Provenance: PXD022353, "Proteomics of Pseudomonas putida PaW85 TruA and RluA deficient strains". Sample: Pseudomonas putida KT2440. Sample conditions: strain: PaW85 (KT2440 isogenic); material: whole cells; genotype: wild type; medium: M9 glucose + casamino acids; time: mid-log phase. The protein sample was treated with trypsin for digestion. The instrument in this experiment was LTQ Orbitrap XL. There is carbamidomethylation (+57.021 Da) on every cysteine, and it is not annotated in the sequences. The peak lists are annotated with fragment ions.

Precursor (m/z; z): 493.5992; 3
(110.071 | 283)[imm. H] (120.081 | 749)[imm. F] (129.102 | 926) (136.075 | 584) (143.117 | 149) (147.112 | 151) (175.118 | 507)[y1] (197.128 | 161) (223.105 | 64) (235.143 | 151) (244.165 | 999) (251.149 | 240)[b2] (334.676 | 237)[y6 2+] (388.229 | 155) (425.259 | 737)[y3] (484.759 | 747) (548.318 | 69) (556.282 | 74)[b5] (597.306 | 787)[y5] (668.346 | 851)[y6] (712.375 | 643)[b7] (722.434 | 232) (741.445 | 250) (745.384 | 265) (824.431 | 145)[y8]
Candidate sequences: {"IHSAFVGVAGN[Deamidated]HIR": "high, 98%"}
PTMs: deamidation on N11
Chemical formula: C66H103N21O18
Monoisotopic mass: 1477.7790 Da
Precursor mass error: -2.2 ppm
Matched intensity: 52%
Bond coverage: 8 of 13
Protein: Cell division protein FtsA (ftsA, Q88N72)
Residues: 76-89
Neutral mass: 1477.776 Da
Order not shown by the fragments: I1-H2, S3-F5, G10-N11, H12-I13